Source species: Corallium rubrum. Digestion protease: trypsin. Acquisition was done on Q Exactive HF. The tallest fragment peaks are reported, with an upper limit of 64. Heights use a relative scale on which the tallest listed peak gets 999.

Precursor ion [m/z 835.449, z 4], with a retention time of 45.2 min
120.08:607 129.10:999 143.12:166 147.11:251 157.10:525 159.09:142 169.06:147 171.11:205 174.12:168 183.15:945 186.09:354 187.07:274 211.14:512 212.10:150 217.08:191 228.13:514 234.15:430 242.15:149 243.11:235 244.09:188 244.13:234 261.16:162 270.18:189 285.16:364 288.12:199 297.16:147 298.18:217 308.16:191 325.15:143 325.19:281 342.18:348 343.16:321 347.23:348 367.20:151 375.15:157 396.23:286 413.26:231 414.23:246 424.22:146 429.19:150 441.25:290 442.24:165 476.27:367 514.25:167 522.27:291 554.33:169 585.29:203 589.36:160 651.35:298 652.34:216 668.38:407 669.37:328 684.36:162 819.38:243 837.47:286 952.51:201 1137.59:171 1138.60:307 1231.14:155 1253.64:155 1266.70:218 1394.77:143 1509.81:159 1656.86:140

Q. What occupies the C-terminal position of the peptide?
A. K, lysine.

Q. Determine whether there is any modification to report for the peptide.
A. Modified: yes (deamidation on N19 and deamidation on N23).

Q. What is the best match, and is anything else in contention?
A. VGQGVINPLSSEAVALFFN[Deamidated]KKWN[Deamidated]TFIELSK - 95%

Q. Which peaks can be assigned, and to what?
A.
mz,ion
120.08,F immonium
129.10,a2
143.12,internal-AV-CO
147.11,y1
157.10,b2
159.09,W immonium
171.11,internal-AV
183.15,internal-PL-CO
186.09,internal-GQ
211.14,internal-PL
212.10,internal-NP
217.08,internal-SE
228.13,internal-IN
234.15,y2
242.15,internal-AVA
243.11,internal-GQG
244.13,internal-N[Deamidated]K
261.16,internal-LF
270.18,internal-GVI
285.16,b3
288.12,internal-SEA
298.18,internal-PLS
325.15,b4-NH3
325.19,internal-INP
342.18,b4
347.23,y3
375.15,internal-SSEA
424.22,b5-NH3
441.25,b5
476.27,y4
514.25,internal-PLSSE
554.33,b6
585.29,internal-PLSSEA
589.36,y5
651.35,b7-NH3
668.38,b7
837.47,y7
952.51,y8
1138.60,y9
1231.14,y21++
1394.77,y11
1509.81,y12
1656.86,y13